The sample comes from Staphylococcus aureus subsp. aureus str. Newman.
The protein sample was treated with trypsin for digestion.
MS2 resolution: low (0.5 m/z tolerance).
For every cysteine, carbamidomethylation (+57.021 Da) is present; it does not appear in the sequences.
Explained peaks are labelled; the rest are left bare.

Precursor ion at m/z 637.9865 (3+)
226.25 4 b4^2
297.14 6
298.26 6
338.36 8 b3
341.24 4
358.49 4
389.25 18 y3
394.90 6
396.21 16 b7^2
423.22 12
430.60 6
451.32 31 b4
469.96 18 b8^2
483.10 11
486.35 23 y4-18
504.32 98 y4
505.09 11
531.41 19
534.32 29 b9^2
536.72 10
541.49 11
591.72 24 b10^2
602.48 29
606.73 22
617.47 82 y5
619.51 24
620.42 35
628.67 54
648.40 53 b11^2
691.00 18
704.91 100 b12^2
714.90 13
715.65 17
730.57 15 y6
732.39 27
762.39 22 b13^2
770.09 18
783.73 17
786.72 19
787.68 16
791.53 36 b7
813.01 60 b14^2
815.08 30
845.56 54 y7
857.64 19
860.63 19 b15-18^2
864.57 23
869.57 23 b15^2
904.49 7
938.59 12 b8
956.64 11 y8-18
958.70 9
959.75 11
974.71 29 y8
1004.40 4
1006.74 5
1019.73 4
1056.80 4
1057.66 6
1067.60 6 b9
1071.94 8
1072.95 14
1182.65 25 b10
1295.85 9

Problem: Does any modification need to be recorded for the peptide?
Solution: Modifications to report: none.

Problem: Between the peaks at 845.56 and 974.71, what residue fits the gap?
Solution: The difference is 129.15, which corresponds to glutamate (E), residue mass 129.04.

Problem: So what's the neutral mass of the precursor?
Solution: First m/z − 1.00728, then × 3: 1910.938 Da.

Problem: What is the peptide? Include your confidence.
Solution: HAELPQDFEDLLDTIR (99%)

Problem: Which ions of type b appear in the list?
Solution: b3, b4, b7, b8, b9, b10, b11, b12, b13, b14 and b15.

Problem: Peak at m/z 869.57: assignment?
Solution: m/z 869.57 corresponds to b15^2, i.e. the first 15 residues (HAELPQDFEDLLDTI), charge 2+.

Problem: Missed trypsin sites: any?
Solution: No, none.

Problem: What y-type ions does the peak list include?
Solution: y3, y4, y5, y6, y7 and y8.